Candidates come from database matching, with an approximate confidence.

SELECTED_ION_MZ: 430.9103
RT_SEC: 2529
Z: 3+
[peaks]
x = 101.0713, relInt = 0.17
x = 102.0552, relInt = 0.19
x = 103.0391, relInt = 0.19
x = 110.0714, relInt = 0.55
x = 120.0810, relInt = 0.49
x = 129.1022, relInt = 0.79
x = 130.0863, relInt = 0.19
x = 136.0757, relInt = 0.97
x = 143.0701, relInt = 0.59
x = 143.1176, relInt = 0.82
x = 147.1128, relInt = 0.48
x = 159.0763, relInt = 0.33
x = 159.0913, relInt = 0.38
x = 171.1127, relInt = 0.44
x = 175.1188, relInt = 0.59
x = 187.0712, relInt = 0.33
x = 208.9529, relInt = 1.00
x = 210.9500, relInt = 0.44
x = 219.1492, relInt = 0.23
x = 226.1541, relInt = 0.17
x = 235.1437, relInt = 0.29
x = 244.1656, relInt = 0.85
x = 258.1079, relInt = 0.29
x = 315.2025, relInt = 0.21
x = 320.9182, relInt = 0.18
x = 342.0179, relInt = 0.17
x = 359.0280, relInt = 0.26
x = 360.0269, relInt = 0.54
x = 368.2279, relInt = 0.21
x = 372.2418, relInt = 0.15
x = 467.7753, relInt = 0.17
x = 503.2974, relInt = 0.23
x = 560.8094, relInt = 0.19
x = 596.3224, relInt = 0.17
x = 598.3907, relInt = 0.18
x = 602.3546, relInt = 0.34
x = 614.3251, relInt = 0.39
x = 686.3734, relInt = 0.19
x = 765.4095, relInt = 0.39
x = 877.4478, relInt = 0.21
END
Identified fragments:
147.11  y1
244.17  y2
315.20  y3
598.39  y6
368.23  y7++
467.78  y10++
503.30  y11++
560.81  y12++
596.32  y13++
171.11  b2
129.10  y1-H2O
130.09  y1-NH3
226.15  y2-H2O
143.12  a2
258.11  internal-ADA
110.07  imm H
Likeliest peptide: VADAAGAHAVIAPK, secure, 99%
Precursor mass error: -0.1 ppm
Cleavages seen: 9 of 13

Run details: Protein cleavage by trypsin. Instrument used: Q Exactive HF. Fragmentation used: HCD.